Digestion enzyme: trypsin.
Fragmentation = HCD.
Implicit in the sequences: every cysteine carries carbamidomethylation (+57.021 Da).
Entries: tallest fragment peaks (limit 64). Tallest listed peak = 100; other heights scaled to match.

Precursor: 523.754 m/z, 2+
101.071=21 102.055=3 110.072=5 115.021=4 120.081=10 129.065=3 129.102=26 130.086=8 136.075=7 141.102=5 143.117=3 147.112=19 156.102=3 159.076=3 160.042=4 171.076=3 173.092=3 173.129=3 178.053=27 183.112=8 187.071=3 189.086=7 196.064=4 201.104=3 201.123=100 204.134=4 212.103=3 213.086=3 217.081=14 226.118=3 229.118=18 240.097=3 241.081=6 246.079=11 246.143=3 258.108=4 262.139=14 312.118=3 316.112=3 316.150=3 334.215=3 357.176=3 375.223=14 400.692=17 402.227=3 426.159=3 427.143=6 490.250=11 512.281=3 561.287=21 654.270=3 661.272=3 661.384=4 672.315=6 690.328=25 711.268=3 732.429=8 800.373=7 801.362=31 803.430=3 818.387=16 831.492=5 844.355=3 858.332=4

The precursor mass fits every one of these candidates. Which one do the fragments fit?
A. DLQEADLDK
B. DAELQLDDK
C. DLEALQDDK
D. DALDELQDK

A - DLQEADLDK.

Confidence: 0.99
Peak labels: 147.112 y1, 262.139 y2, 375.223 y3, 490.250 y4, 561.287 y5, 690.328 y6, 818.387 y7, 229.118 b2, 357.176 b3, 129.102 y1-H2O, 130.086 y1-NH3, 672.315 y6-H2O, 800.373 y7-H2O, 801.362 y7-NH3, 400.692 y7-H2O 2+, 654.270 b6-H2O, 201.123 a2, 159.076 int. AD-CO, 187.071 int. AD, 240.097 int. QE-H2O, 258.108 int. QE, 316.112 int. EAD, 101.071 imm. Q, 102.055 imm. E